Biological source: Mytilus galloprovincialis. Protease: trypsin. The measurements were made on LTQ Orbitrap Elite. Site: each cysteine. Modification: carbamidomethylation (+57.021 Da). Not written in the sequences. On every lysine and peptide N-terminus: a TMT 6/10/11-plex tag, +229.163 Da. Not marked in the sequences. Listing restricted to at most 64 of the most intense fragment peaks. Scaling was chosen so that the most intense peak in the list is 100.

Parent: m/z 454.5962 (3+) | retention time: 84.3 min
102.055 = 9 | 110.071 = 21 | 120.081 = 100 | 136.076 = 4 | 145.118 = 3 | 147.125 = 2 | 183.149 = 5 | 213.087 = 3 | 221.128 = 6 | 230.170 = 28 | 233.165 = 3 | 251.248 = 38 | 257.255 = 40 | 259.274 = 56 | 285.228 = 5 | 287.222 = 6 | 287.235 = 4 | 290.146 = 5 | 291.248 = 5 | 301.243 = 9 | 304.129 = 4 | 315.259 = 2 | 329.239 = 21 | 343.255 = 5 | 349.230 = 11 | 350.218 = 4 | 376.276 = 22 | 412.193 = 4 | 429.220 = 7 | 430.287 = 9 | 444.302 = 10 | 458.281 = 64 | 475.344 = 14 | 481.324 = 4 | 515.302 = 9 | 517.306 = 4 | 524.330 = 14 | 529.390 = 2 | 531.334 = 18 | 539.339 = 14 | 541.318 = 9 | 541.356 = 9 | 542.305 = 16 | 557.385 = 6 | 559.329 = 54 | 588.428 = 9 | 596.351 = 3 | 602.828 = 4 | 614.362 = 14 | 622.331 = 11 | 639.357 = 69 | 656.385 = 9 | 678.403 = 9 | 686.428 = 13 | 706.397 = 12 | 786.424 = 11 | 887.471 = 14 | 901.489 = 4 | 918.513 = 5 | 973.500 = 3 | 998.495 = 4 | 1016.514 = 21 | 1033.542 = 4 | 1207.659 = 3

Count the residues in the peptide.
Peptide length = 9 residues.

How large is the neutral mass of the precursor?
Taking the proton mass 1.00728 off the m/z and then multiplying by 3 gives 1360.767 Da.

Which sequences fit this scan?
{"VETFPLRRD": 0.98}

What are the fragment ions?
290.15 y2; 656.39 y5; 1033.54 y8; 329.24 b1; 458.28 b2; 559.33 b3; 706.40 b4; 429.22 y3-NH3; 542.31 y4-NH3; 639.36 y5-NH3; 786.42 y6-NH3; 887.47 y7-NH3; 1016.51 y8-NH3; 541.32 b3-H2O; 301.24 a1; 430.29 a2; 531.33 a3; 678.40 a4; 102.06 immonium E; 120.08 immonium F; 230.17 cleaved tag

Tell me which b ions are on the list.
b1, b2, b3 and b4.

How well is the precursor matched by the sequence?
Against the calculated m/z of 454.5961, the error is +0.1 ppm.